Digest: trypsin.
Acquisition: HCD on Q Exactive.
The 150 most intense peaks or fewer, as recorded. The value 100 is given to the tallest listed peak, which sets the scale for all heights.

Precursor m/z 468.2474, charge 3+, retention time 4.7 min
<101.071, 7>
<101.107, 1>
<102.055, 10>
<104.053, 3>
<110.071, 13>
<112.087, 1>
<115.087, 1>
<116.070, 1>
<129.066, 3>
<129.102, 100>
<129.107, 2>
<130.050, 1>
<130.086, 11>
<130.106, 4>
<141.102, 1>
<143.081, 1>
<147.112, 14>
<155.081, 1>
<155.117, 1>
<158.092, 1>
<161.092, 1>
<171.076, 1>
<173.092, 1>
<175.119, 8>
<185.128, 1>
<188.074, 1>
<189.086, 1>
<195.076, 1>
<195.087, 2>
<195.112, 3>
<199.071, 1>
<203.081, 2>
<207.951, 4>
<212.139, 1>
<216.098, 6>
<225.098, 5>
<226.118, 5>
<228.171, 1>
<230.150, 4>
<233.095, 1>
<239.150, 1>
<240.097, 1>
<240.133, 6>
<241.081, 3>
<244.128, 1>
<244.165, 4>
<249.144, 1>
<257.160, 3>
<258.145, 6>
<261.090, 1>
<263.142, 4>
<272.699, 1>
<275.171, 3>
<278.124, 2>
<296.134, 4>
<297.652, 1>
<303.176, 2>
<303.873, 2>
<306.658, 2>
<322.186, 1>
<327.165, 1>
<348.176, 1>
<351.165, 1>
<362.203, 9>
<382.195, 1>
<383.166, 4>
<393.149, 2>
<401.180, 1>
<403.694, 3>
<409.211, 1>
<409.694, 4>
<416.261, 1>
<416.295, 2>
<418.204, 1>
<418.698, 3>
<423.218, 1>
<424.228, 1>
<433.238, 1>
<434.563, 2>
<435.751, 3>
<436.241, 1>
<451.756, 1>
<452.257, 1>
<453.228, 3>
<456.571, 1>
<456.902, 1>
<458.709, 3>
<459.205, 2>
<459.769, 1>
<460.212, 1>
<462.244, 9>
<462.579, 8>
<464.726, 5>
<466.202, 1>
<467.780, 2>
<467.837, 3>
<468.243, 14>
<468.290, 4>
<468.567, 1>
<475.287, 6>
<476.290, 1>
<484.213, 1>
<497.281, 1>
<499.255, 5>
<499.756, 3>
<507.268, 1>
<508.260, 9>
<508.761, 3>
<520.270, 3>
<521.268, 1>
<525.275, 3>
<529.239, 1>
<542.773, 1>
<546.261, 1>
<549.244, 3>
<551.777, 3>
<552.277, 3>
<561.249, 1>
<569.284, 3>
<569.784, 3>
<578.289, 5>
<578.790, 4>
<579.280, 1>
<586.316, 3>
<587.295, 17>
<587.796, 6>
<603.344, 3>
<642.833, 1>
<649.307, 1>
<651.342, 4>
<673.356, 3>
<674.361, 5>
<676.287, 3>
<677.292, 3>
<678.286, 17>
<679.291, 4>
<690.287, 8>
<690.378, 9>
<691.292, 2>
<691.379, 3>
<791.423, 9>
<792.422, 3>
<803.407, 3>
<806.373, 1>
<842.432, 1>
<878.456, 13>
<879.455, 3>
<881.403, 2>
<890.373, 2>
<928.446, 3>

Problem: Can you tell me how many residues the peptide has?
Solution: 13 residues in total.

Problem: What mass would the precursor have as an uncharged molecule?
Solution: The value is 1401.720 Da, the product of (m/z − 1.00728) and 3.

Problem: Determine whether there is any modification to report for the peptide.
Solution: No.

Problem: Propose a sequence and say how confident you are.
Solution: TKASHSTSQLSQK
Certainty: high, 99%

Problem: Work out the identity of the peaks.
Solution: y1 +K at 147.112, y2 +Q at 275.171, y3 +S at 362.203, y4 +L at 475.287, y5 +Q at 603.344, y6 +S at 690.378, y7 +T at 791.423, y8 +S at 878.456, y9^2 +H at 508.260, y10^2 +S at 551.777, y11^2 +A at 587.295, y12^2 +K at 651.342, y12^3 at 434.563, b2 +TK at 230.150, b5 +ASH at 525.275, b5^2 at 263.142, b6^2 +S at 306.658, b9 +TSQ at 928.446, b9^2 at 464.726, y1-H2O at 129.102, y1-NH3 at 130.086, y2-H2O at 257.160, y2-NH3 at 258.145, y3-NH3^2 at 173.092, y5-NH3 at 586.316, y6-NH3 at 673.356, y9-H2O^2 at 499.255, y10-H2O^2 at 542.773, y11-H2O^2 at 578.289, y12-NH3^2 at 642.833, b2-H2O at 212.139, b5-H2O at 507.268, b6-H2O^2 at 297.652, b7-H2O^2 at 348.176, a5 at 497.281, precursor-H2O^3 at 462.244, precursor^3 at 468.243, internal-ASH-H2O at 278.124, internal-ASH at 296.134, internal-ASHS at 383.166, internal-KASH at 424.228, Q immonium at 101.071, K immonium at 101.107, H immonium at 110.071, precursor-H2O^3 13C at 462.579, y4 13C at 476.290, y9-H2O^2 13C at 499.756, y9^2 13C at 508.761, y10^2 13C at 552.277, y11-H2O^2 13C at 578.790, y11^2 13C at 587.796, y6 13C at 691.379, y7 13C at 792.422, y8 13C at 879.455